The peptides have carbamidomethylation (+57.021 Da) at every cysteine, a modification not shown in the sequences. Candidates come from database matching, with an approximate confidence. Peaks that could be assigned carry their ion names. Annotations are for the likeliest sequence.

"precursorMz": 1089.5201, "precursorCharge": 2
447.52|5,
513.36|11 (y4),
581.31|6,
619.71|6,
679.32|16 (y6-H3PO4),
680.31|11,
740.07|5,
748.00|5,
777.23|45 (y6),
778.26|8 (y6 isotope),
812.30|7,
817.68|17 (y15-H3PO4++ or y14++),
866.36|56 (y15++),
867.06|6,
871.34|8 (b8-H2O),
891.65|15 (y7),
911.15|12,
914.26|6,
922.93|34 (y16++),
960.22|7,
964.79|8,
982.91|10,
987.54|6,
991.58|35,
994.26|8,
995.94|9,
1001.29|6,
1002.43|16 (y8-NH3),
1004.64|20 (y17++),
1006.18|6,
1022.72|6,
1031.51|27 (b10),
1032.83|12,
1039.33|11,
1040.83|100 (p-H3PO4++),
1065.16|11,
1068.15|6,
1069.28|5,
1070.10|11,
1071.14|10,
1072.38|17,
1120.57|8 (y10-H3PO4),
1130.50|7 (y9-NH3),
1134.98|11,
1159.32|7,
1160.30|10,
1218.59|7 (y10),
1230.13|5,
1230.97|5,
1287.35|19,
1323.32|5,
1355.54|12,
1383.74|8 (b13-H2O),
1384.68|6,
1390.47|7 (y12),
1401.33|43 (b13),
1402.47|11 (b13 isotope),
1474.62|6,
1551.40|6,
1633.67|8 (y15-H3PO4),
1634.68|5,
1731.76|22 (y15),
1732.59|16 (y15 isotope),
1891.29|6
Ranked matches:
1) VAYIPDETAAQQNPS[Phospho]PQLR, probability 0.99
Mods: phosphorylation on S15
Calculated monoisotopic mass: 2177.0154 Da
Precursor error: +4.7 ppm
Explained intensity: 59%
Cleavages seen: 9 of 18
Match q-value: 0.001
Neutral mass: 2177.026 Da
Residues whose order the peaks leave open: V1-A2, P5-E7, T8-A9, P14-S15, P16-R19

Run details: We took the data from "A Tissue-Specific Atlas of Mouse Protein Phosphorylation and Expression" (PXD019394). Organism: Mus musculus. Sample conditions: run type: fraction series; material: testis; extract: phosphopeptides, SCX-IMAC enrichment; fraction: 4. For digestion, trypsin was used. The instrument was LTQ Orbitrap, and the fragmentation method was CID. The fragment scans are low resolution (about ±0.5 m/z).